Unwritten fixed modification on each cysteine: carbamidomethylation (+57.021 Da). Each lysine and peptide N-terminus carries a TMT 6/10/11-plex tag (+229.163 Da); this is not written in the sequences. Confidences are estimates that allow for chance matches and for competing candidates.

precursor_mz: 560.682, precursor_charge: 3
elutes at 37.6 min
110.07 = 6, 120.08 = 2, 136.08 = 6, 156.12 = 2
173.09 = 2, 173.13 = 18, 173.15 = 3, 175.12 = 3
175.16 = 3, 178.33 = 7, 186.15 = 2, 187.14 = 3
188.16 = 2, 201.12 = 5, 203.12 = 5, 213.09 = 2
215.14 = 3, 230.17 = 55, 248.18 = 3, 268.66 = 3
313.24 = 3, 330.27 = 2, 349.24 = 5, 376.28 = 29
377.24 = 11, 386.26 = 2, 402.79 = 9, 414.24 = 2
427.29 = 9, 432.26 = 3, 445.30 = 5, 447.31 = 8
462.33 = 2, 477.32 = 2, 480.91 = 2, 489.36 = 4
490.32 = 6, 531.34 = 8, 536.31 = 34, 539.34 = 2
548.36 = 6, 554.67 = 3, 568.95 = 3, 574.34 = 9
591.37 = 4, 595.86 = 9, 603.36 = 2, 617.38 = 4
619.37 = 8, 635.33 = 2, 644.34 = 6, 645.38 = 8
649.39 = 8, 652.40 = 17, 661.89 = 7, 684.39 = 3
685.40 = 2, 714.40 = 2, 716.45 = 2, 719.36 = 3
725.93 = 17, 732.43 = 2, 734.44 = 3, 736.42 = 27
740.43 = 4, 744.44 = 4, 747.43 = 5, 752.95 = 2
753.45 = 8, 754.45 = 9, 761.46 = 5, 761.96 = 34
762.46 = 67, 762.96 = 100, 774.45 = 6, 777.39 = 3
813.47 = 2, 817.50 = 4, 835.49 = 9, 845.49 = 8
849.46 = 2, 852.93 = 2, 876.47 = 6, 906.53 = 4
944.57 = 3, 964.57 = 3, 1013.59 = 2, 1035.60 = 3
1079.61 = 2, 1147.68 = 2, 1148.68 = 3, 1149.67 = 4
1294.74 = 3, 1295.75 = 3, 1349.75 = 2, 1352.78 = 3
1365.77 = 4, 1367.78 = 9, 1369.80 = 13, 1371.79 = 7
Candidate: FIEQEKAK - 0.99
PTMs: only the fixed ones
Molecular formula: C69[13C]12H133N14[15N]3O20
Theoretical neutral mass: 1679.0226 Da
Share of listed intensity explained: 23%
Cleavages seen: 7 of 7
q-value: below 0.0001
Organism: Homo sapiens
Measured neutral mass: 1679.024 Da
Order not fixed by the main ion series: none
Identified fragments: 376.28 [y1 +K] | 447.31 [y2 +A] | 402.79 [y3^2 +K] | 531.34 [y5^2 +QE] | 595.86 [y6^2 +E] | 652.40 [y7^2 +I] | 377.24 [b1 +F] | 490.32 [b2 +I] | 619.37 [b3 +E] | 747.43 [b4 +Q] | 876.47 [b5 +E] | 349.24 [a1] | 462.33 [a2] | 591.37 [a3] | 554.67 [precursor-H2O^3] | 120.08 [imm. F] | 230.17 [tag ion]

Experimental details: The sample material stems from Homo sapiens. The peptides result from digestion with trypsin. Fragmentation by HCD; spectra measured on Orbitrap Fusion Lumos.